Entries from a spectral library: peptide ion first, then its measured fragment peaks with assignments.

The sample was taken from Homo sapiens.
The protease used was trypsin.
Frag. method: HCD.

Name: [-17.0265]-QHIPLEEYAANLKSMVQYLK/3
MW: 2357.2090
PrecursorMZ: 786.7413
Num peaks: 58
110.071 2 imm. H
129.102 4 y1-H2O
130.086 2 y1-NH3
136.075 4 imm. Y
147.112 3 y1
176.081 2
183.148 6 int IP-CO
211.143 5 int IP
221.102 17 a2
249.097 100 b2
259.091 1 int EE
260.196 3 y2
334.186 9 a3
340.185 7 int PLE
362.181 26 b3
422.155 1 int EEY
423.260 4 y3
459.233 1 b4
469.227 8 int PLEE
534.291 1 y4-NH3
551.317 4 y4
604.294 2
632.290 4 int PLEEY
650.386 2 y5
666.351 3 y17^3
683.380 1 y12^2
701.354 1 b6
703.326 4 int PLEEYA
764.909 2 y13^2
774.364 3
781.423 2 y6
829.432 2 y14^2
830.412 3
850.443 1 y7-H2O
868.455 9 y7
869.923 1
888.406 2
893.953 6 y15^2
950.493 3 y16^2
950.997 4 y16^2+i
990.019 1 y17-H2O^2
990.512 3 y17-NH3^2
993.463 1 b8
996.551 6 y8
998.588 1
999.022 36 y17^2
1001.493 3
1055.563 2 y18^2
1064.500 1 b9
1109.638 3 y9
1223.679 4 y10
1294.713 5 y11
1348.717 1 y12-NH3
1365.751 5 y12
1446.728 1
1528.816 2 y13
1529.809 2 y13+i
1657.860 1 y14
Reliability: confident, 99%

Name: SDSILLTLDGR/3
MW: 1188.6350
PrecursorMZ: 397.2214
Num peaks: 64
112.087 1 imm. R-NH3
115.051 11
116.071 2
131.082 3
155.119 3
157.062 20
158.093 8 y1-NH3
169.134 2
172.109 3
173.093 2
173.129 28 int SI-CO
175.072 10 a2
175.120 8 y1
183.114 2 int SI-H2O
185.057 2 b2-H2O
187.145 19 int LT-CO
197.130 2 int LT-H2O
198.089 2
199.182 5 int IL-CO
201.125 13 int SI
203.067 14 b2
215.115 7 y2-NH3
215.140 5 int LT
227.176 4 int IL
232.142 100 y2
269.186 2
270.146 4
272.089 21 b3-H2O
279.170 2
290.100 9 b3
296.199 5 int SIL-H2O
298.141 10 int DSI-H2O
310.214 2
312.131 3
314.209 5 int SIL
316.152 4 int DSI
330.138 3
339.168 3
340.151 3
347.169 40 y3
357.179 11
358.166 2
367.163 3
375.190 2 a4
381.226 2
385.174 17 b4-H2O
403.185 7 b4
425.243 2
429.240 2
453.237 3
460.254 19 y4
470.263 3
471.250 2
480.247 2
488.274 3 a5
498.257 5 b5-H2O
516.269 4 b5
543.290 2 y5-H2O
561.302 29 y5
571.286 5
656.376 16 y6-H2O
674.386 5 y6
769.461 17 y7-H2O
787.468 2 y7
Reliability: confident, 99%

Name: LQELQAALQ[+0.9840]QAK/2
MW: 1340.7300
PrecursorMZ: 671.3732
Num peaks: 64
101.071 14 imm. Q
102.055 10 imm. E
120.081 11
127.087 16
129.102 18 y1-H2O
130.086 9 y1-NH3
131.118 55
136.076 22
146.060 11
147.113 18 y1
173.129 10
174.055 36
175.119 34
191.081 14
197.128 9
201.124 19 y2-NH3
202.050 29
214.155 15 a2
218.150 11 y2
225.124 37 b2-NH3
229.118 15
242.150 100 b2
243.134 10 int EL
251.167 37
258.109 20 int QE
273.124 18
290.150 54
298.140 10
318.145 16
329.183 15 y3-NH3
346.209 20 y3
353.183 18 b3-H2O
354.166 16 b3-NH3
365.222 54
371.193 73 b3
373.183 29
427.183 13
433.172 28
458.254 19
461.258 14
475.252 28 y4
501.327 19
502.226 21
513.266 17
558.313 13
588.336 29 y5
605.826 17 y11-H2O^2
615.310 30
659.372 45 y6
662.341 13
686.347 64
687.350 85
730.410 73 y7
799.433 18
800.434 25
841.444 32 y8-NH3
858.469 53 y8
898.480 13
914.460 38
915.460 69
916.464 89
971.554 51 y9
1100.595 85 y10
1211.622 10 y11-NH3
Reliability: fairly confident, 95%

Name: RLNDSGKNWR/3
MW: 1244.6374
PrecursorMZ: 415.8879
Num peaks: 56
110.072 2
129.054 5
129.103 32
145.062 2 int SG
156.718 1
169.134 2
175.119 11 y1
185.078 3
185.116 23
186.124 4 int GK
199.058 55
199.075 4
212.598 2
221.094 2
228.135 2 int LN
239.090 100
239.113 5
239.162 42
253.142 18
253.163 2 b2-NH3
262.135 2
270.194 5 b2
271.107 3
279.652 2
289.152 3
293.660 9 y4-NH3^2
301.140 2
302.172 4 y4^2
308.974 3
330.683 10 y5^2
361.201 18 y2
365.686 3 y6-NH3^2
374.200 46 y6^2
384.236 13 b3
406.222 3
409.884 10 parent-H2O^3
410.216 14 parent-NH3^3
410.550 16 parent-NH3^3+i
411.214 4
427.280 10
431.720 3 y7^2
452.251 14
475.244 60 y3
482.240 11 b4-NH3
499.264 74 b4
545.282 3 y9^2
566.783 5
577.301 9
586.303 12 b5
587.293 4
603.342 14 y4
615.329 4
625.315 3 b6-H2O
643.319 26 b6
660.358 21 y5
911.243 3
Reliability: confident, 99%